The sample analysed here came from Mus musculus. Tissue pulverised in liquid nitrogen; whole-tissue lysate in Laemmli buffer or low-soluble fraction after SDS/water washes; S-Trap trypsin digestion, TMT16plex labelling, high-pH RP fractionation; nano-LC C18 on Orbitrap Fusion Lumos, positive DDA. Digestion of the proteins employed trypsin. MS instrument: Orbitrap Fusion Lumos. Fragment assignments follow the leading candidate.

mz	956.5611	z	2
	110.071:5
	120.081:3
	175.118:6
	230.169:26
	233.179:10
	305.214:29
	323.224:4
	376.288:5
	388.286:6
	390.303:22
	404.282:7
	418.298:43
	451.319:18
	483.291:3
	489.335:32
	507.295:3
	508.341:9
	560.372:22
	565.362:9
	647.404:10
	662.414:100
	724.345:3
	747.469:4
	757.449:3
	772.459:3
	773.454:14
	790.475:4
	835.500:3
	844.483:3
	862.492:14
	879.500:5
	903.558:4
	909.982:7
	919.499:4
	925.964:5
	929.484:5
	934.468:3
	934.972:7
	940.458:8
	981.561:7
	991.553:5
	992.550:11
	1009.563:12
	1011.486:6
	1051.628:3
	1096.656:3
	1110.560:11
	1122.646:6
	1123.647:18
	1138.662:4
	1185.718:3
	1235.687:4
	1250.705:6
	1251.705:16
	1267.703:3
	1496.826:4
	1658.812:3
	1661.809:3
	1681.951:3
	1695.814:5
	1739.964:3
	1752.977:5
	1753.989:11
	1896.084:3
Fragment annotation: y1 (451.319); y2 (508.341); y3 (565.362); y4 (662.414); y5 (790.475); y6 (903.558); b1 (418.298); b2 (489.335); b3 (560.372); b4 (647.404); b6 (862.492); b7 (1009.563); b8 (1122.646); b9 (1250.705); y5-17 (773.454); b5-18 (757.449); b6-18 (844.483); b7-18 (991.553); a1 (390.303); a7 (981.561); imm F (120.081); whole tag (305.214)
Possible sequences:
1. (+304.21)-IAASQSFLQPGGK(+304.21) (99%)
Modifications: a TMTpro tag on the N-terminus and a TMTpro tag on K13; Backbone bonds with an ion: 11 of 12; Protein: Talin-1 (Tln1, P26039); Protein positions: 987-999; Species: Mus musculus; Observed mass: 1911.108 Da; Order taken from the database: Q5-S6